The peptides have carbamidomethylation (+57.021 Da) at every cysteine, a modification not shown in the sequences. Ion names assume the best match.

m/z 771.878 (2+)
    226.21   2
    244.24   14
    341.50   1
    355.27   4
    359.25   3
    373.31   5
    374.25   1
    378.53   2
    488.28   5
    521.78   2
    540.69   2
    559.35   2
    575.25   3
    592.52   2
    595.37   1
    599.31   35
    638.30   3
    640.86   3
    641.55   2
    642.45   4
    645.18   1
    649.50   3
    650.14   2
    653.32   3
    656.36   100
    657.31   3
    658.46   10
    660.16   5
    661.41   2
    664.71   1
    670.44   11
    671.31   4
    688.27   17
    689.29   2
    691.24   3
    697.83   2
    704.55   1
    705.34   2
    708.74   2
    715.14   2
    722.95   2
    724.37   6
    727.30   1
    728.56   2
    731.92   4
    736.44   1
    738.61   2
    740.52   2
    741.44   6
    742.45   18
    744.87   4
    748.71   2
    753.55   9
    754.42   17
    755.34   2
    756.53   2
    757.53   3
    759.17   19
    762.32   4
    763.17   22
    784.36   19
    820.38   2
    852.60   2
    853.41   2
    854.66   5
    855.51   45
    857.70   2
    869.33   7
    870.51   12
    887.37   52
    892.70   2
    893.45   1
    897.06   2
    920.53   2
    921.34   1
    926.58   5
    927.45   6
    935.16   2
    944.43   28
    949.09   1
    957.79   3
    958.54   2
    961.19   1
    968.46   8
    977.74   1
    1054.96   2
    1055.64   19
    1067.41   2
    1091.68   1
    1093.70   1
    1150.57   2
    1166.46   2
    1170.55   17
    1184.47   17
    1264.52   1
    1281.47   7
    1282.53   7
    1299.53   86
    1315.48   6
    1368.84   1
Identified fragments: y2 +PK = 244.24; y3 +E = 373.31; y5 +PE = 599.31; y6 +G = 656.36; y7 +Q = 784.36; y8 +A = 855.51; y9 +L = 968.46; y10 +S = 1055.64; y11 +E = 1184.47; y12 +M = 1315.48; y12++ = 658.46; b3 +NLM = 359.25; b4 +E = 488.28; b5 +S = 575.25; b6 +L = 688.27; b7 +A = 759.17; b8 +Q = 887.37; b9 +G = 944.43; b11 +PE = 1170.55; b12 +E = 1299.53; y3-H2O = 355.27; y6-H2O = 638.30; b6-H2O = 670.44; b7-H2O = 741.44; b7-NH3 = 742.45; b8-H2O = 869.33; b8-NH3 = 870.51; b9-NH3 = 927.45; b12-H2O = 1281.47; b12-NH3 = 1282.53; precursor-H2O++ = 763.17; y3 isotope = 374.25; y6 isotope = 657.31; b6 isotope = 689.29
Interpretation: NLMESLAQGPEEPK
Estimated confidence: secure
Share of listed intensity explained: 79%

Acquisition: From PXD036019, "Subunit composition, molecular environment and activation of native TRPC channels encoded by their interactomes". Organisms in this study: Mus musculus and Rattus norvegicus. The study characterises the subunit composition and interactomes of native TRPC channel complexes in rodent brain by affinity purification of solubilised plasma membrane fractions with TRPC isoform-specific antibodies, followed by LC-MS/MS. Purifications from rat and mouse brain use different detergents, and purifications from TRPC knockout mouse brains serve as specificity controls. Proteins were subjected to digestion with trypsin. Expect fragment mass errors of up to 0.5 m/z.